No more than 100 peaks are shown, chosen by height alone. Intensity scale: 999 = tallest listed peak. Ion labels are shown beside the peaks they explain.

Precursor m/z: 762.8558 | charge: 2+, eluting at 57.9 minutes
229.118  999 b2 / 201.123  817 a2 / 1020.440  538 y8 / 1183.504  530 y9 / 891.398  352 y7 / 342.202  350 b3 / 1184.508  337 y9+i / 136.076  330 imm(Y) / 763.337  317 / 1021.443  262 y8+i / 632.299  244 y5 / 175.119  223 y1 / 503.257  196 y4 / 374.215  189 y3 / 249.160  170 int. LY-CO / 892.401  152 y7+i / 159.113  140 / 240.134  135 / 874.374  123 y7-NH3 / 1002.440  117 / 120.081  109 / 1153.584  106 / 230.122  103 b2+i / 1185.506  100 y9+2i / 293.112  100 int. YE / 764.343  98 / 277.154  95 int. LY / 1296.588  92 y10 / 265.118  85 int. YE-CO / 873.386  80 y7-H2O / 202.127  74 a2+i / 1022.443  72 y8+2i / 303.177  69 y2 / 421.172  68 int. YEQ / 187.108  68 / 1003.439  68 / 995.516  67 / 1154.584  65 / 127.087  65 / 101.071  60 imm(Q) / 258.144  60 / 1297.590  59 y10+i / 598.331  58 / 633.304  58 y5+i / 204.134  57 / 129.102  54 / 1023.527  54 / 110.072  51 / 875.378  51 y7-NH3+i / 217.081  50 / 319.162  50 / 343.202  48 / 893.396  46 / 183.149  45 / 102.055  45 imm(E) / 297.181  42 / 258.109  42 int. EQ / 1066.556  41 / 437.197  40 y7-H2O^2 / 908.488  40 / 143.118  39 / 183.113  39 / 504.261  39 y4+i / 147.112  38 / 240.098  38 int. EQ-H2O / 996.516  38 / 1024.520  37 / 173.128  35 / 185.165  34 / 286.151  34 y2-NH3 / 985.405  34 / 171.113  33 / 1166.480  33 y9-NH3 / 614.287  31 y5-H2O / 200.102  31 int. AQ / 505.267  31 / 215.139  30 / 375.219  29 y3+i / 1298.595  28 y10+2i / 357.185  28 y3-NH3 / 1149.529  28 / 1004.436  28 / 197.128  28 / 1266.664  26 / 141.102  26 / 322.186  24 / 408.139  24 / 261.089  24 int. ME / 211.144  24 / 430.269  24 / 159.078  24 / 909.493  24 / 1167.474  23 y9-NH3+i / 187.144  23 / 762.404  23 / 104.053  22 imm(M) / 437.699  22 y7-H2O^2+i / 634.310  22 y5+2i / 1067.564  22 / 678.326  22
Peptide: DLLYEQMEEAQR - 99%
PTMs: none
Theoretical neutral mass: 1523.6926 Da
Precursor mass error: +2.9 ppm
Matched intensity: 73%
Backbone bonds with an ion: 9 of 11
Measured neutral mass: 1523.697 Da

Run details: Organism(s): Drosophila melanogaster. Protein digestion was performed with trypsin. The measurements used Q Exactive as the mass spectrometer and HCD for fragmentation.